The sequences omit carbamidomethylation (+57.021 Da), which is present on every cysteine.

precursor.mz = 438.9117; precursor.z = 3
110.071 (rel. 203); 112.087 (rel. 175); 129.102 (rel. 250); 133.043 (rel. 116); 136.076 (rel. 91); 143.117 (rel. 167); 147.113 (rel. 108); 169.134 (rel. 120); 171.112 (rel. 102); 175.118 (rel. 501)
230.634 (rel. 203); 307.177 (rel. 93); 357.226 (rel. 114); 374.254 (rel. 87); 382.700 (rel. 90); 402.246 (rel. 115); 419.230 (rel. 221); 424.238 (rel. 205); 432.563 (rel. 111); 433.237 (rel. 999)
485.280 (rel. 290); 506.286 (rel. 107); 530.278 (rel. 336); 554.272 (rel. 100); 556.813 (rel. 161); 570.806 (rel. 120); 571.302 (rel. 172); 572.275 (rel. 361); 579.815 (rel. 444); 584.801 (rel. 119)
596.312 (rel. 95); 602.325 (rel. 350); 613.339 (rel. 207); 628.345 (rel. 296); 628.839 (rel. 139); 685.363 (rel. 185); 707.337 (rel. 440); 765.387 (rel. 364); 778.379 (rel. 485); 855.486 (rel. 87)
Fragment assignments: 433.237 [parent-NH3+++] | 175.118 [y_1] | 579.815 [y_9++] | 572.275 [y_4-NH3] | 530.278 [y_8++] | 485.280 [b_4] | 419.230 [b_7-H2O++] | 613.339 [b_5] | 230.634 [y_3++] | 685.363 [y_5-NH3] | 112.087 [immonium R-NH3] | 570.806 [b_9++] | 357.226 [b_3] | 506.286 [b_8++] | 596.312 [b_5-NH3] | 307.177 [b_5++]
Candidate: RVTQQLERER 99%
PTMs: none
Monoisotopic mass: 1313.7164 Da
Matched intensity: 50%
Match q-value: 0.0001
Organism: Mus musculus
Observed mass: 1313.713 Da
Order not fixed by the main ion series: L6-E7

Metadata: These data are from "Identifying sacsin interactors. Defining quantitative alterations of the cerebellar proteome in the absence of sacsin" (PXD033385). Organisms in this study: Homo sapiens and Mus musculus. Mouse cerebellum lysed in 8 M urea, in-solution trypsin digestion, label-free nLC-ESI-MS/MS on Orbitrap Exploris 480; sacsin immunoprecipitation eluates from differentiated SH-SY5Y cells analysed on Q Exactive HF. Conditions of this sample: strain: C57BL/6; material: cerebellum; genotype: wild type; extract: whole tissue lysate (8 M urea); method: Orbitrap Exploris 480. Protease used: trypsin. Fragmented using HCD.